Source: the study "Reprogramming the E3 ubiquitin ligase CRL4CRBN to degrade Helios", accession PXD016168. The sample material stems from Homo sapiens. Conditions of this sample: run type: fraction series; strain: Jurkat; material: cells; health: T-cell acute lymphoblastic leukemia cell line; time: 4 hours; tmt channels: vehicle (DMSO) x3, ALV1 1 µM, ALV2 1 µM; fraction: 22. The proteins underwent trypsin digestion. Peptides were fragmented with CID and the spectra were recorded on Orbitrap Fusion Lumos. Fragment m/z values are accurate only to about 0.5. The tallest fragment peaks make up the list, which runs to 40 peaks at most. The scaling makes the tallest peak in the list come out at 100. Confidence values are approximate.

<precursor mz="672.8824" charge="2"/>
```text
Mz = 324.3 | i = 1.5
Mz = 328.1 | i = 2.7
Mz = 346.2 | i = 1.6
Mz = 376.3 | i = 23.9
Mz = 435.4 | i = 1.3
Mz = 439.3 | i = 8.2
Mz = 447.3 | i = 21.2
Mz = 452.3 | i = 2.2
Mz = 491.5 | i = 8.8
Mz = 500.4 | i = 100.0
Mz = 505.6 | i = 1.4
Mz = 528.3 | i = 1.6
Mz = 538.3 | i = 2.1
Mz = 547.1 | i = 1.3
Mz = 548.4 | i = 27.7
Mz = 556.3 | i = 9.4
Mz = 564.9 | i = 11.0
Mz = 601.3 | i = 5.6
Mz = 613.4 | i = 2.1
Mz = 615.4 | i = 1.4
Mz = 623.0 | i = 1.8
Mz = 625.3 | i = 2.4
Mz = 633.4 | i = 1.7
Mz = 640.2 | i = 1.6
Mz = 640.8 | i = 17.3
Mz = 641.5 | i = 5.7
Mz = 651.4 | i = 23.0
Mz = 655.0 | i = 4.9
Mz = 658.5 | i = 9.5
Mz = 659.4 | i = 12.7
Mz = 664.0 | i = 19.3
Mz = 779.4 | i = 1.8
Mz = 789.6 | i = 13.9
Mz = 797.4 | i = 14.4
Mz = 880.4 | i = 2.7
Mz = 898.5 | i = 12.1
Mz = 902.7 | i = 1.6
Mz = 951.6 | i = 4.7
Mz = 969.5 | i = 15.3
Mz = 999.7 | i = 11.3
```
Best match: DTEPLIQTAK(+229.16)
Confidence: 99%
Close rivals: -
PTMs: a TMT 6/10/11-plex tag on K10
Precursor error: +0.2 ppm
Intensity explained: 86%
Backbone bonds with an ion: 6 of 9
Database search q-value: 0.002
Protein match: T-complex protein 1 subunit epsilon (CCT5, P48643)
Position in protein: 161-170
Protein's organism: Homo sapiens
Peak assignments: 376.3 y1; 447.3 y2; 548.4 y3; 789.6 y5; 999.7 y7; 500.4 y7^2; 564.9 y8^2; 556.3 b5; 797.4 b7; 898.5 b8; 969.5 b9; 658.5 y4-H2O; 659.4 y4-NH3; 491.5 y7-H2O^2; 328.1 b3-H2O; 538.3 b5-H2O; 651.4 b6-H2O; 779.4 b7-H2O; 880.4 b8-H2O; 951.6 b9-H2O; 641.5 a6; 664.0 prec-H2O^2